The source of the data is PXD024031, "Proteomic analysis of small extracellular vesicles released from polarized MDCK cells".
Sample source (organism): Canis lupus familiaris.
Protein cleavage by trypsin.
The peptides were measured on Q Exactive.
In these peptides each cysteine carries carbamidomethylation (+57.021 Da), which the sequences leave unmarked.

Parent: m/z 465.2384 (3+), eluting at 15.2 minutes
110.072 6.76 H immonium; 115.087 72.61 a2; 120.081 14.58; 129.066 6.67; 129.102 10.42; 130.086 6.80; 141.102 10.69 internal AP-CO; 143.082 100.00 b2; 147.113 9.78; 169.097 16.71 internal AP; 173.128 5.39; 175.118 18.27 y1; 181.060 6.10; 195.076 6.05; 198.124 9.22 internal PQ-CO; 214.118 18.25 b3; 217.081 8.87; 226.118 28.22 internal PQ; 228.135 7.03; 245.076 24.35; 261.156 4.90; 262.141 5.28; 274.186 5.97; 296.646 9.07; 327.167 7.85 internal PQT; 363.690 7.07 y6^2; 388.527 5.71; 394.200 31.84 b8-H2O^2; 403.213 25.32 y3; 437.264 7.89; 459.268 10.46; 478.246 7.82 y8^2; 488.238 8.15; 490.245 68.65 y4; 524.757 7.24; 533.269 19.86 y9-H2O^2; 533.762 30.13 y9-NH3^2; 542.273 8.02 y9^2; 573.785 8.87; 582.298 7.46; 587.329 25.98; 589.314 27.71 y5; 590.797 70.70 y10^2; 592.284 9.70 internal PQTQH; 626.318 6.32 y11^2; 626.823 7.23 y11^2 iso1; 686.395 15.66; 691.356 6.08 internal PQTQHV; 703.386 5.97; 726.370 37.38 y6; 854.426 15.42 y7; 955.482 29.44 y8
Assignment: AAAPQTQHVSPMR - secure, 99%
Mods: none; Calculated mass: 1392.6932 Da; Explained intensity: 75%; Protein: Elongation factor 1-delta (EEF1D, A0A8P0TG83); Protein positions: 708-720; Precursor neutral mass: 1392.693 Da; Order not fixed by the main ion series: P11-M12